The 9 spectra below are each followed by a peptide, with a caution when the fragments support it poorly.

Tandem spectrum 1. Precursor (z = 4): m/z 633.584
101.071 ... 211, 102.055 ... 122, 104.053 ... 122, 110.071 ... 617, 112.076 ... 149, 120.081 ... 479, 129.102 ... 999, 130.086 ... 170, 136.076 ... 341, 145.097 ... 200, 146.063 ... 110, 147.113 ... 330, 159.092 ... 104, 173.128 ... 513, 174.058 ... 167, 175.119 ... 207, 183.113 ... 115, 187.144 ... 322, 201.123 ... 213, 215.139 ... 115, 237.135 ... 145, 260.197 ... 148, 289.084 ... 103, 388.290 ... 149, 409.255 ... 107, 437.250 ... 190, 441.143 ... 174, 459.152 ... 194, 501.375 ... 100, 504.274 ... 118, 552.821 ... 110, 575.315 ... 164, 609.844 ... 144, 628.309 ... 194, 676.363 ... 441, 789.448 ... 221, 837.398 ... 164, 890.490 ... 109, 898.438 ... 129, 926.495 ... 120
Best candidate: SIVHPSYNSNTLNN(deam)DIM(ox)LIKLK, moderate, 75%; else SIVHPSYNSNTLN(deam)NDIM(ox)LIKLK, very low, 10%
Localization is not certain.
Peak assignments (first sequence):
mz,ion
147.113,y1
260.197,y2
388.290,y3
501.375,y4
552.821,y9++
609.844,y10++
201.123,b2
437.250,b4
898.438,b8
129.102,y1-H2O
130.086,y1-NH3
183.113,b2-H2O
173.128,a2
409.255,a4
104.053,immonium M
110.071,immonium H
136.076,immonium Y

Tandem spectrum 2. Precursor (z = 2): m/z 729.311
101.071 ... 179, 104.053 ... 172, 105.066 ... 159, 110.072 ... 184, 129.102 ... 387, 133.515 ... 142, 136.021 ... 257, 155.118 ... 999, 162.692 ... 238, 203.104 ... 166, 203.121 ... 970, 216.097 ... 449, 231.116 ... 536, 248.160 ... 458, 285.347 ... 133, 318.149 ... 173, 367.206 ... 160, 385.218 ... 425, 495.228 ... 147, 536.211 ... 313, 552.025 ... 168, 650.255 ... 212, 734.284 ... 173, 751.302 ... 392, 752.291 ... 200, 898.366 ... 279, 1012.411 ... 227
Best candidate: VMSQNFTNC(triox)HTK, high, 90%
Peak assignments:
mz,ion
248.160,y2
385.218,y3
536.211,y4
650.255,y5
751.302,y6
898.366,y7
1012.411,y8
231.116,b2
318.149,b3
129.102,y1-H2O
367.206,y3-H2O
203.121,a2
216.097,internal SQ
101.071,immonium Q
104.053,immonium M
110.072,immonium H

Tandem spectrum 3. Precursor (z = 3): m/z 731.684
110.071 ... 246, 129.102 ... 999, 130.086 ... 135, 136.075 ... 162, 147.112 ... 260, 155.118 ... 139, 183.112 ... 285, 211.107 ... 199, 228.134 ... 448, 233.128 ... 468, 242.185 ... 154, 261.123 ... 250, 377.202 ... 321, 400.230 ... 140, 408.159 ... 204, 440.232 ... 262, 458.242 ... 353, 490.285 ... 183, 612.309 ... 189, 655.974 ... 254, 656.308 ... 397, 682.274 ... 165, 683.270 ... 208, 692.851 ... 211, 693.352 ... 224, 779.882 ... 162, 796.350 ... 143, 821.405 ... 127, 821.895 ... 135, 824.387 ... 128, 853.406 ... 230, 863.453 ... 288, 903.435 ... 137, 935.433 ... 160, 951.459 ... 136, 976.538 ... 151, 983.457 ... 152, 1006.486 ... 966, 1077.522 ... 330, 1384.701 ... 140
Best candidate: INPYM(ox)SSPC(pam)HIEMILTEK, moderate, 70%
Peak assignments:
mz,ion
147.112,y1
377.202,y3
490.285,y4
863.453,y7
976.538,y8
1384.701,y11
692.851,y11++
779.882,y13++
853.406,y14++
983.457,y16++
655.974,y16+++
228.134,b2
129.102,y1-H2O
130.086,y1-NH3
821.405,y14-CH4SO++
951.459,y16-CH4SO++
211.107,b2-NH3
408.159,internal PYM(ox)
110.071,immonium H
136.075,immonium Y
656.308,y16+++ isotope
693.352,y11++ isotope

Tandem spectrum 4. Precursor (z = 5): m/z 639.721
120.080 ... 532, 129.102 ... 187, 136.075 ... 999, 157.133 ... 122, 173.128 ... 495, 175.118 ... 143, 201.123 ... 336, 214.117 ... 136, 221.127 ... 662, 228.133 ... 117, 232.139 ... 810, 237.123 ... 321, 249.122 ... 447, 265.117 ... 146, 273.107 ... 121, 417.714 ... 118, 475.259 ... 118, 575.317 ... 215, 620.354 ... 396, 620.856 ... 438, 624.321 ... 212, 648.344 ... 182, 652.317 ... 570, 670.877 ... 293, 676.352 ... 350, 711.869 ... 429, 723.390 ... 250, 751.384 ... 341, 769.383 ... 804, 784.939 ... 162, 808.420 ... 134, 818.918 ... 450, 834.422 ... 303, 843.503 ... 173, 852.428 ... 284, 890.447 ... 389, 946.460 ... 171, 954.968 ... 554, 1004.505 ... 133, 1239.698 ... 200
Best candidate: SRGFGFVTYATVEE(me)VDAAMNARPHKVDGR, very low, 35%
Peak assignments:
mz,ion
175.118,y1
232.139,y2
575.317,y10++
676.352,y12++
711.869,y13++
769.383,y14++
818.918,y15++
890.447,y16++
954.968,y17++
1004.505,y18++
652.317,b6
751.384,b7
852.428,b8
946.460,y17-NH3++
834.422,b8-H2O
417.714,b8-H2O++
624.321,a6
723.390,a7
173.128,internal VT-CO
201.123,internal VT
237.123,internal TY-CO
265.117,internal TY
273.107,internal EE(me)
120.080,immonium F
136.075,immonium Y

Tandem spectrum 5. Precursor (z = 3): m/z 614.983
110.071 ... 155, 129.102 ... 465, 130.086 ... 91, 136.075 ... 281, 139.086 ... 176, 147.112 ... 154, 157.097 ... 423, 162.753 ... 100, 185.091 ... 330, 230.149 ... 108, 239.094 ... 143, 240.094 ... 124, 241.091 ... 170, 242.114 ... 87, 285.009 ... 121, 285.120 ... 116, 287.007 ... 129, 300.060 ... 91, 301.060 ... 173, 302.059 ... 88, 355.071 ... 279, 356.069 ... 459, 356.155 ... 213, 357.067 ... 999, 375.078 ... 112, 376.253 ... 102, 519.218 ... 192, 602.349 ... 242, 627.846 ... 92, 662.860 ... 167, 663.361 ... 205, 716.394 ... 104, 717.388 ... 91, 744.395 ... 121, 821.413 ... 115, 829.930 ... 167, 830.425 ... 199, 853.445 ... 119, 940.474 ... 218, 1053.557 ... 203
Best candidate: (+26)-ASGNYATVISHNPETKK, high, 85%
Peak assignments:
mz,ion
147.112,y1
376.253,y3
602.349,y5
716.394,y6
853.445,y7
940.474,y8
1053.557,y9
662.860,y12++
744.395,y13++
829.930,y15++
185.091,b2
242.114,b3
356.155,b4
519.218,b5
129.102,y1-H2O
130.086,y1-NH3
821.413,y15-NH3++
157.097,a2
230.149,internal TK
110.071,immonium H
136.075,immonium Y
663.361,y12++ isotope
830.425,y15++ isotope

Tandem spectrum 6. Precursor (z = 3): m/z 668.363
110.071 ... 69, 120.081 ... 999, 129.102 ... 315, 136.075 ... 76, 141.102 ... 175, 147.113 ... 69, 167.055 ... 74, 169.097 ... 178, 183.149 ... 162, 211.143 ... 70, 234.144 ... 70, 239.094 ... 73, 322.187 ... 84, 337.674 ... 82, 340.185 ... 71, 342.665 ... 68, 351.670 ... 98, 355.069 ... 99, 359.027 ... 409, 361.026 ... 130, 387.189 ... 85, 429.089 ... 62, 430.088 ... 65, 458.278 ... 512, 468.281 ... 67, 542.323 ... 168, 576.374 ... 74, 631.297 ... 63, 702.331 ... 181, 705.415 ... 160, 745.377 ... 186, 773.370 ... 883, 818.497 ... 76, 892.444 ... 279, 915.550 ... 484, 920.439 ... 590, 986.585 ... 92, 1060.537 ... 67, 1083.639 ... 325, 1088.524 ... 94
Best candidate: C(cam)R(me)VNSAAFPAPIEKTISK, high, 85%
Peak assignments:
mz,ion
147.113,y1
234.144,y2
576.374,y5
705.415,y6
818.497,y7
915.550,y8
458.278,y8++
986.585,y9
1083.639,y10
542.323,y10++
631.297,b5
702.331,b6
351.670,b6++
773.370,b7
387.189,b7++
920.439,b8
1088.524,b10
129.102,y1-H2O
342.665,b6-H2O++
745.377,a7
892.444,a8
1060.537,a10
141.102,internal PA-CO
169.097,internal PA
183.149,internal PI-CO
211.143,internal PI
340.185,internal PIE
468.281,internal PIEK
120.081,immonium F

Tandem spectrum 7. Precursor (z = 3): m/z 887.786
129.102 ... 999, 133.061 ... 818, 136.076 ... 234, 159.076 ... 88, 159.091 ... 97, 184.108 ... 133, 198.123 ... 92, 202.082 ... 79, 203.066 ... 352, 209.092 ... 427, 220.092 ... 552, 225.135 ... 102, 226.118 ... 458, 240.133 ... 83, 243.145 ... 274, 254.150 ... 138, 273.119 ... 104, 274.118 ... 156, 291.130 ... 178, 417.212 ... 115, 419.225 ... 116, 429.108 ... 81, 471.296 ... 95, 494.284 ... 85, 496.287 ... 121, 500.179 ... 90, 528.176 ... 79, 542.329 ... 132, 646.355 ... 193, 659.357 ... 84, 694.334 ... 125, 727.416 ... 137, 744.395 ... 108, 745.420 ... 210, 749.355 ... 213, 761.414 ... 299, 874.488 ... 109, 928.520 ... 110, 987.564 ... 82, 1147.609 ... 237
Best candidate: NKPGVYTKVC(triox)NYVSWIKQTIASN, very low, 35%
Peak assignments:
mz,ion
133.061,y1
220.092,y2
291.130,y3
761.414,y7
1147.609,y10
243.145,b2
496.287,b5
659.357,b6
987.564,b9
494.284,b9++
202.082,y2-H2O
203.066,y2-NH3
273.119,y3-H2O
225.135,b2-H2O
226.118,b2-NH3
240.133,b5-NH3++
749.355,b13-NH3++
159.076,internal AS
254.150,internal PGV
274.118,internal SW
417.212,internal PGVY
429.108,internal C(triox)NY
528.176,internal VC(triox)NY
646.355,internal PGVYTK
136.076,immonium Y
159.091,immonium W

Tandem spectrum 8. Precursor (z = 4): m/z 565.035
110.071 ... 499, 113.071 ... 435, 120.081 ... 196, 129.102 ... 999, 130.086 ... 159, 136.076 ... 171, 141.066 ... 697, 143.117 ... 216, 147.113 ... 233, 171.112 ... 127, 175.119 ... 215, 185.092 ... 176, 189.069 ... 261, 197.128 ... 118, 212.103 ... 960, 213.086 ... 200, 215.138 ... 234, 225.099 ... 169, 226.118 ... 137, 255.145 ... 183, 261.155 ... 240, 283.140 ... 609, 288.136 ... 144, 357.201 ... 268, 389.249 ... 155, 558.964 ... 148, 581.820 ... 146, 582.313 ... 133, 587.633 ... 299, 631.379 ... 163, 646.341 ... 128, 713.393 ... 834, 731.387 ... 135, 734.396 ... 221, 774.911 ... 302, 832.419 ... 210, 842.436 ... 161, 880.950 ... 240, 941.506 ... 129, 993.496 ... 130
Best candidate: (+26)-GGAAVDPDSGLEHSAHVLEKGGK, high, 90%
Peak assignments:
mz,ion
147.113,y1
261.155,y3
389.249,y4
631.379,y6
581.820,y11++
646.341,y12++
731.387,y14++
774.911,y15++
832.419,y16++
880.950,y17++
587.633,y17+++
141.066,b2
212.103,b3
283.140,b4
129.102,y1-H2O
130.086,y1-NH3
113.071,a2
255.145,a4
143.117,internal AV-CO
171.112,internal AV
185.092,internal DP-CO
213.086,internal DP
225.099,internal HS
110.071,immonium H

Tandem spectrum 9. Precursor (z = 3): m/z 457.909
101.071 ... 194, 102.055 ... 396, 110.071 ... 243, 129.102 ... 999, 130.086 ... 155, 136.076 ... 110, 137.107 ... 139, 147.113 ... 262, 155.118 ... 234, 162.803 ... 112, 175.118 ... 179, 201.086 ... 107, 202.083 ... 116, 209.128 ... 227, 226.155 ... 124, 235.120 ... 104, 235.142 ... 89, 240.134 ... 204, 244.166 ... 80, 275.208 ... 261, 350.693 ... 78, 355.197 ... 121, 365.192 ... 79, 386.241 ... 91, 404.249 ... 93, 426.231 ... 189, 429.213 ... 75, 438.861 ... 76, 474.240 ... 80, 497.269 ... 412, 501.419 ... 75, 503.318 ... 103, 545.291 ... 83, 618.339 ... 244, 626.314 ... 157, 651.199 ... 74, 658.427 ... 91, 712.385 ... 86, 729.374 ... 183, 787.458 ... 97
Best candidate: (+26)-AKEAAEQDVEKK, high, 90%
Peak assignments:
mz,ion
147.113,y1
275.208,y2
404.249,y3
503.318,y4
618.339,y5
226.155,b2
355.197,b3
426.231,b4
497.269,b5
626.314,b6
129.102,y1-H2O
130.086,y1-NH3
386.241,y3-H2O
729.374,y6-NH3
365.192,y6-NH3++
209.128,b2-NH3
240.134,b5-H2O++
201.086,internal EA
101.071,immonium Q
102.055,immonium E

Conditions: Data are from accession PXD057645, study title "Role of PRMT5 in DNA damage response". Species sampled: Homo sapiens. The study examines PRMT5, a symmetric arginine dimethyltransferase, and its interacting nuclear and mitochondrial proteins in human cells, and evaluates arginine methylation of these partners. Protease: trypsin. The spectra come from Orbitrap Exploris 240, and fragmentation was by HCD.